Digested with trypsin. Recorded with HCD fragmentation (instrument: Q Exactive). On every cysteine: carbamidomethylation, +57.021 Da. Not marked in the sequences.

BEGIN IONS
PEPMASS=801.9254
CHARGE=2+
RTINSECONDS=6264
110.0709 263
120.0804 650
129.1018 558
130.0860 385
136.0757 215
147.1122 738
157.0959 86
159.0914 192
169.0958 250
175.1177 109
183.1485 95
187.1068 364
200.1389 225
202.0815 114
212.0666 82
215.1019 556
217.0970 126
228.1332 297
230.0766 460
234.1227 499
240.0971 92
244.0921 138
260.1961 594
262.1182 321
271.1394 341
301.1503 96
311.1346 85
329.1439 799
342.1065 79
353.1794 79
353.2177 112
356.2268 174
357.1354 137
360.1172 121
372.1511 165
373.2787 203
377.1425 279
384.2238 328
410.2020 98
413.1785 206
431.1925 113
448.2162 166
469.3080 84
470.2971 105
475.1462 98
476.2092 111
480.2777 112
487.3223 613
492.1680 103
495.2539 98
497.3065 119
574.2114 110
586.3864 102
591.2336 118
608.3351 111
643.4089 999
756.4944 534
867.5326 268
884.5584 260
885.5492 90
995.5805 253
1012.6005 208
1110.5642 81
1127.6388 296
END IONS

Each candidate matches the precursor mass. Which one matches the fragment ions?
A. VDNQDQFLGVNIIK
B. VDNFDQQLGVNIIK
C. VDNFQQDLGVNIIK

Answer: B
Matched ions (b and y): 9 for A, 14 for B and 11 for C.

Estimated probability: 99%
Fragment assignments:
ion	m/z
y6	643.4089
b3	329.1439
y1	147.1122
immonium F	120.0804
y4	487.3223
y2	260.1961
y1-H2O	129.1018
b2	215.1019
y7	756.4944
internal-NF-CO	234.1227
internal-DN	230.0766
y1-NH3	130.0860
a2	187.1068
internal-GVN	271.1394
internal-LGVN	384.2238
internal-NF	262.1182
internal-NI	228.1332
y10	1127.6388
internal-DNF	377.1425
y8-NH3	867.5326
y8	884.5584
y9-NH3	995.5805
internal-NI-CO	200.1389
y9	1012.6005
y3	373.2787
a4	448.2162
internal-DQQ	372.1511
internal-DQ	244.0921
b5	591.2336
internal-DN-CO	202.0815
b4	476.2092
b5-NH3	574.2114
y4-NH3	470.2971
internal-DNFD	492.1680
y5	586.3864
a3	301.1503
internal-GV	157.0959
b3-H2O	311.1346
y4-H2O	469.3080